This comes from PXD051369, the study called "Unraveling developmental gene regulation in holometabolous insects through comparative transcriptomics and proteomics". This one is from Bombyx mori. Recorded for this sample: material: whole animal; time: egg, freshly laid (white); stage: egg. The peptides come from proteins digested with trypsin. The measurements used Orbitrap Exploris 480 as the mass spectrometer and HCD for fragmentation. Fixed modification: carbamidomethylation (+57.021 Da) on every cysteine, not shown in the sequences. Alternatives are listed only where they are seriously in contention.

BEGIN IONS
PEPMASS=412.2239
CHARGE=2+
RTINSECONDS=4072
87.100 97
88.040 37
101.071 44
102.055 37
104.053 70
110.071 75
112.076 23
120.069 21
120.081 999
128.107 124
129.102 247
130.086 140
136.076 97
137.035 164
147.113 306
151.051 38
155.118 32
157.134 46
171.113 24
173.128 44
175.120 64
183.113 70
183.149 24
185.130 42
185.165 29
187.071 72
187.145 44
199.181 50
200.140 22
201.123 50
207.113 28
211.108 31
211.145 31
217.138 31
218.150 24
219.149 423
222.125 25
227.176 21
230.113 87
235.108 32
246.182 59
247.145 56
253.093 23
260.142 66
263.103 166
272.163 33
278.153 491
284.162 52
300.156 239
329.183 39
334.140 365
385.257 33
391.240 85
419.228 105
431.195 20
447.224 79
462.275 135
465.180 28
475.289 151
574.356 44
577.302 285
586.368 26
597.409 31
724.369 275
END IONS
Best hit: VFDAIMK
Assignment confidence: very high, 99%
Calculated monoisotopic mass: 822.4310 Da | Precursor error: +2.8 ppm | Intensity explained: 69% | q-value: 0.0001 | Measured neutral mass: 822.433 Da | Order not shown by the fragments: none
Annotation: 88.040 is immonium D; 104.053 is immonium M; 120.081 is immonium F; 129.102 is y1-H2O; 130.086 is y1-NH3; 147.113 is y1; 157.134 is internal AI-CO; 185.130 is internal AI; 187.071 is internal DA; 219.149 is a2; 235.108 is internal FD-CO; 247.145 is b2; 260.142 is y2-H2O; 263.103 is internal FD; 278.153 is y2; 300.156 is internal DAI; 334.140 is internal FDA; 391.240 is y3; 431.195 is internal DAIM; 447.224 is internal FDAI; 462.275 is y4; 577.302 is y5; 724.369 is y6